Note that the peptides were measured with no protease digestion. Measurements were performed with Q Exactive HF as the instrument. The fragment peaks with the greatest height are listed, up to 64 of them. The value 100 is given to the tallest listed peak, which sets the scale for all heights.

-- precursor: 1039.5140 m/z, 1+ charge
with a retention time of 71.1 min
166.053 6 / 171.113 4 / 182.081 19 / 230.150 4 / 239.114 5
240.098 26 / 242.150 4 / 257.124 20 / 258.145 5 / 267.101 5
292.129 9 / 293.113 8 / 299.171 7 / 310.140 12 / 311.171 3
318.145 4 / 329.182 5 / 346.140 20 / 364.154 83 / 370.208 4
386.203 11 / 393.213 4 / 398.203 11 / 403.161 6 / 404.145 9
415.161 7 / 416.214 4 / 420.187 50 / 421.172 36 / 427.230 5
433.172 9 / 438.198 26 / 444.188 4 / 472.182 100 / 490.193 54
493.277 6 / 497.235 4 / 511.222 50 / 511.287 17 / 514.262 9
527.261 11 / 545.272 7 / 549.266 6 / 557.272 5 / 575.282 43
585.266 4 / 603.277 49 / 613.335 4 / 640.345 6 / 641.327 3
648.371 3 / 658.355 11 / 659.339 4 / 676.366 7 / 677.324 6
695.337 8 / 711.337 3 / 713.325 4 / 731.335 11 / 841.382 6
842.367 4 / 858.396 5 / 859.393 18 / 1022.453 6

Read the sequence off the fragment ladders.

Converting the precursor at m/z 1039.5140 (1+) to neutral mass gives 1038.507 Da.

y ions, from the C-terminus, starting at water plus a proton (19.018):
y1 166.053: +147.035 = M(+15.99)
y2 267.101: +101.048 = T
y3 364.154: +97.053 = P
y4 511.222: +147.068 = F
y6 711.337: +200.115 = a gap that may be L/I + S, or T + V (this step gives no order)
From the final y ion to the whole peptide (MH+): 328.18 = an unread stretch

The b series goes from the N-terminus, and its starting value is a proton (1.007):
b? 329.182: +328.175 = an unread stretch
b? 416.214: +87.032 = S
b? 676.366: +260.152 = a gap that may be F + L/I (this step gives no order)
Gap from the last b ion to MH+ - H2O: 345.14 = an unread stretch

b 416.214 plus y 511.222 differs from the neutral mass plus two protons by 113.09 = L/I

From these steps alone: [328.175 Da]SLFPTM[Oxidation]. I and L are not distinguished.

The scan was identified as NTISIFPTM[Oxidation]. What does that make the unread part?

- NTI: calculated 328.175, observed 328.175
Whole peptide: calculated 1038.506 Da, measured 1038.507.

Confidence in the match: 0.99
Ions assigned: 166.053 = y1 +M[Oxidation], 267.101 = y2 +T, 364.154 = y3 +P, 511.222 = y4 +F, 711.337 = y6 +SI, 329.182 = b3 +NTI, 416.214 = b4 +S, 676.366 = b6 +IF, 346.140 = y3-H2O, 398.203 = b4-H2O, 511.287 = b5-H2O, 658.355 = b6-H2O, 659.339 = b6-NH3, 648.371 = a6